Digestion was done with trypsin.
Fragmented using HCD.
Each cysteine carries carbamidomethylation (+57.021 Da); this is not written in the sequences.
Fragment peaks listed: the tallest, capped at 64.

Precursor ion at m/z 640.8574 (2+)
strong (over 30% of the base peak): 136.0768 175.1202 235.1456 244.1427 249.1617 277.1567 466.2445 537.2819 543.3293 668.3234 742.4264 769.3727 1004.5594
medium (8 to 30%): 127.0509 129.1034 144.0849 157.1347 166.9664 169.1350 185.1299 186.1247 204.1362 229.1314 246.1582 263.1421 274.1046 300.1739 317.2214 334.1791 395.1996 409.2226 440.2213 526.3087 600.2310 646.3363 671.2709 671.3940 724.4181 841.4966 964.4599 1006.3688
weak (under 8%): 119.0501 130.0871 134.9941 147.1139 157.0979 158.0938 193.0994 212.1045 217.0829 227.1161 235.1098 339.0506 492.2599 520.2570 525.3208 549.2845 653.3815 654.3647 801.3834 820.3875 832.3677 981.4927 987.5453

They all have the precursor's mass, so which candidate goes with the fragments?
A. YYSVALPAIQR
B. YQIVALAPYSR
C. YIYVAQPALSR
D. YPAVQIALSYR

C = YIYVAQPALSR. Number of matched b and y ions: 1 for A, 1 for B, 8 for C and 1 for D.

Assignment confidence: 99%
Annotation: 136.08 -> imm Y, 249.16 -> a2, 543.33 -> y5, 742.43 -> y7, 1004.56 -> y9, 244.14 -> y2-H2O, 277.16 -> b2, 235.15 -> int(YV-CO), 175.12 -> y1, 841.50 -> y8, 440.22 -> b3, 263.14 -> int(YV), 671.39 -> y6, 157.13 -> int(AL-CO), 185.13 -> int(AL), 724.42 -> y7-H2O, 334.18 -> int(YVA), 653.38 -> y6-H2O, 158.09 -> y1-NH3, 525.32 -> y5-H2O, 654.36 -> y6-NH3